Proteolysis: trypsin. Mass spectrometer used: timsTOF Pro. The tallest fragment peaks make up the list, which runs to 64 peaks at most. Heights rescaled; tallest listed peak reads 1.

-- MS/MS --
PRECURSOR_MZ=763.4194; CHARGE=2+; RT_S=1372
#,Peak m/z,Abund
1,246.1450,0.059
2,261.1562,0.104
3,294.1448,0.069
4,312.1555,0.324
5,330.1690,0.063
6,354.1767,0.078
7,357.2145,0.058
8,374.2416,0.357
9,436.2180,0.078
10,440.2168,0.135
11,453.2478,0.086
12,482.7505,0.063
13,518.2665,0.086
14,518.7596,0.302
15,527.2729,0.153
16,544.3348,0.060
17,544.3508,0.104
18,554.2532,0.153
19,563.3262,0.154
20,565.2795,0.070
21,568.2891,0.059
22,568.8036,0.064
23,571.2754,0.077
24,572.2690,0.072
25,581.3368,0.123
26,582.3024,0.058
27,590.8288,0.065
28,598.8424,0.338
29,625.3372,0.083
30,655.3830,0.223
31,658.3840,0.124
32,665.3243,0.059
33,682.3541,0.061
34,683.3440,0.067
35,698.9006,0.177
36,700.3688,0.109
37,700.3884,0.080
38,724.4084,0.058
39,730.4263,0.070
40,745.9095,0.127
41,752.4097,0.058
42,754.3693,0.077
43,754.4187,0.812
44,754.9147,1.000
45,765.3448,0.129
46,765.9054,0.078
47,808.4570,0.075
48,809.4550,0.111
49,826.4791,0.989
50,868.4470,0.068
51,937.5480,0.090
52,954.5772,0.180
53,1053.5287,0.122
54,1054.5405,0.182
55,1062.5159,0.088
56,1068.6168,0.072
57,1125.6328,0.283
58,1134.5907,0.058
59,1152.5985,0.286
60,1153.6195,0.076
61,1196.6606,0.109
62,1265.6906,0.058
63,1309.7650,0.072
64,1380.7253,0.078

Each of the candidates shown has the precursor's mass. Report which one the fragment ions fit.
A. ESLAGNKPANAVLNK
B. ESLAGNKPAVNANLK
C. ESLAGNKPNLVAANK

Answer: A, ESLAGNKPANAVLNK. Matches (b and y ions) = 22 for A, 17 for B and 15 for C.

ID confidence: 0.99
Identified fragments: 261.1562 is y2, 312.1555 is b3-H2O, 330.1690 is b3, 354.1767 is int. PANA, 357.2145 is y3-NH3, 374.2416 is y3, 440.2168 is b5-H2O, 453.2478 is int. PANAV, 482.7505 is b10-H2O++, 518.2665 is b11-H2O++, 518.7596 is b11-NH3++, 527.2729 is b11++, 544.3508 is y5, 554.2532 is b6-H2O, 563.3262 is y11++, 568.2891 is b12-NH3++, 572.2690 is b6, 598.8424 is y12++, 655.3830 is y13++, 658.3840 is y6, 682.3541 is b7-H2O, 683.3440 is b7-NH3, 698.9006 is y14++, 700.3688 is b7, 754.4187 is precursor-H2O++, 754.9147 is precursor-NH3++, 809.4550 is y8-NH3, 826.4791 is y8, 868.4470 is b9, 937.5480 is y9-NH3, 954.5772 is y9, 1053.5287 is b11, 1068.6168 is y10, 1125.6328 is y11, 1134.5907 is b12-H2O, 1152.5985 is b12, 1196.6606 is y12, 1265.6906 is b13, 1309.7650 is y13